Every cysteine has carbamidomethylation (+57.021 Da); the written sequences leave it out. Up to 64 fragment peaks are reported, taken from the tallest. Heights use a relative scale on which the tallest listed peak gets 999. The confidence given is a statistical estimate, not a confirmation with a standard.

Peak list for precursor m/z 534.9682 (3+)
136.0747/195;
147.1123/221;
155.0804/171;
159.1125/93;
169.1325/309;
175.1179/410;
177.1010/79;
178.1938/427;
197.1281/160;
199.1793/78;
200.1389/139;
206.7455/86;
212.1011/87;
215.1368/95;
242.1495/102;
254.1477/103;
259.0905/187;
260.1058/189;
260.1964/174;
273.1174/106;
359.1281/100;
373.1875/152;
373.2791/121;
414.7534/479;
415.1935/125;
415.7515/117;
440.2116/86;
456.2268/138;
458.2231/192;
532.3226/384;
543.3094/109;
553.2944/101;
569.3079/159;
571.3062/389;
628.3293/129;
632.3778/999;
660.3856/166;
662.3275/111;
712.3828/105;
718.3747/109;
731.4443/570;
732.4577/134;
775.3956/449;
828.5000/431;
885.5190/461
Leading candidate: AKEEIFGPVMQILK 0.99
Monoisotopic mass: 1601.8851 Da
Mass error: -1.5 ppm
Matched intensity: 69%
Specificity: one end was not made by the enzyme
Order not fixed by the main ion series: A1-K2, M10-Q11
Labelled peaks: 147.1123 (y1); 155.0804 (int GP); 169.1325 (int PV-CO); 197.1281 (int PV); 200.1389 (b2); 242.1495 (int QI); 254.1477 (int GPV); 259.0905 (int EE); 260.1058 (int MQ); 260.1964 (y2); 373.1875 (int MQI); 373.2791 (y3); 414.7534 (y7^2); 440.2116 (b4-H2O); 456.2268 (int PVMQ); 458.2231 (b4); 543.3094 (a5); 553.2944 (b5-H2O); 569.3079 (int PVMQI); 571.3062 (b5); 632.3778 (y5); 718.3747 (b6); 731.4443 (y6); 775.3956 (b7); 828.5000 (y7); 885.5190 (y8)

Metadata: Sample from Homo sapiens. Recorded for this sample: material: retinal pigment epithelium, organelle-enriched fraction; clinical group: early AMD (Minnesota Grading System stage 2). Enzyme: trypsin. The instrument in this experiment was Orbitrap Fusion Lumos.